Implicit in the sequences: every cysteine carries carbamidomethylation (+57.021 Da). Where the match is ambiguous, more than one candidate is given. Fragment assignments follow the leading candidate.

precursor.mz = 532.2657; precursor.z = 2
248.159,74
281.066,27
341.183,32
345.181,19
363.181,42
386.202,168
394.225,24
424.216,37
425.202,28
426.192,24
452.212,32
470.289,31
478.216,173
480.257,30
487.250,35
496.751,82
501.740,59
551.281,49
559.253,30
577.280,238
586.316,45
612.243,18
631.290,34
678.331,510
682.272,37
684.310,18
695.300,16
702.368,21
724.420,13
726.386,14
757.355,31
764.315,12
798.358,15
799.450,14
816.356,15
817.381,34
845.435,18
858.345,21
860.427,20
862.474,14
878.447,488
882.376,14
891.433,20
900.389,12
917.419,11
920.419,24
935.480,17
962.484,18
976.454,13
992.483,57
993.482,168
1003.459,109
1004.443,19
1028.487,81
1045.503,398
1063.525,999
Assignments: y2+ +TK 248.159 | y3+ +D 363.181 | y4+ +D 478.216 | y5+ +V 577.280 | y6+ +T 678.331 | y7+ +K(+72.02) 878.447 | y8+ +N 992.483 | y8++ 496.751 | b3+ +ANK(+72.02) 386.202 | b4+ +T 487.250 | b5+ +V 586.316 | b8+ +DDT 917.419 | y3-H2O+ 345.181 | y7-H2O+ 860.427 | b6-NH3+ 684.310 | b7-H2O+ 798.358 | b8-NH3+ 900.389 | precursor+ 1063.525
Peptide: ANK(+72.02)TVDDTK
Certainty: 0.90
Also possible: none in contention
Calculated mass: 1062.5193 Da; Precursor error: -2.3 ppm; Explained intensity: 65%; Bonds covered: 8 of 8; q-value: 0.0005; Protein: Calbindin (Calb1, P12658); Position in protein: 134-142; Species: Mus musculus; Neutral mass: 1062.517 Da

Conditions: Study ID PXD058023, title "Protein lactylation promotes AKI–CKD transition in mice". Biological source: Mus musculus. Proteins were subjected to digestion with trypsin. Which instrument? timsTOF Pro. Note that fragments of known charge are reported as if singly charged.